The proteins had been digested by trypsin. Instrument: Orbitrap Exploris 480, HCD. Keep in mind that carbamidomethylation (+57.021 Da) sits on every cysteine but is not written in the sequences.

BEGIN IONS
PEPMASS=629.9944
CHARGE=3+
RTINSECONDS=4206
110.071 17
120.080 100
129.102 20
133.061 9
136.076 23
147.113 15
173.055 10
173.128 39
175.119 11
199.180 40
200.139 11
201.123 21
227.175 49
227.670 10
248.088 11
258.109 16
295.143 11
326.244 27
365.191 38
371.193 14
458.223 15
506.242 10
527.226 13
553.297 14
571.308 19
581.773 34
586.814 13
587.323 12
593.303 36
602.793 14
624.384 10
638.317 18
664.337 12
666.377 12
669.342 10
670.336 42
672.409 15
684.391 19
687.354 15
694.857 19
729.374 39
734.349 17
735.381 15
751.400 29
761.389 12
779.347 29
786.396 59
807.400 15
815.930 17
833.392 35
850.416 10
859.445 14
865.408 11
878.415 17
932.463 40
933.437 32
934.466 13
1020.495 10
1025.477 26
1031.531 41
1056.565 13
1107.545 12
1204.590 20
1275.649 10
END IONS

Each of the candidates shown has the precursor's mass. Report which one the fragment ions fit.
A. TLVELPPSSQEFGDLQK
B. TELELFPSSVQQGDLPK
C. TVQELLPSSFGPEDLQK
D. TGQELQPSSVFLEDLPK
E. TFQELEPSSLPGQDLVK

The peptide is TVQELLPSSFGPEDLQK (C). Matches (b and y ions) = 1 for A, 1 for B, 11 for C, 1 for D and 1 for E.

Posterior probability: 0.99
Marked peaks: 120.080 = F immonium, 129.102 = y_1-H2O+, 147.113 = y_1+, 173.128 = a_2+, 201.123 = b_2+, 365.191 = y_6++, 371.193 = int. QEL, 458.223 = b_4+, 553.297 = b_5-H2O+, 571.308 = b_5+, 602.793 = y_11++, 666.377 = b_6-H2O+, 684.391 = b_6+, 729.374 = y_6+, 786.396 = y_7+, 1020.495 = y_9+, 1204.590 = y_11+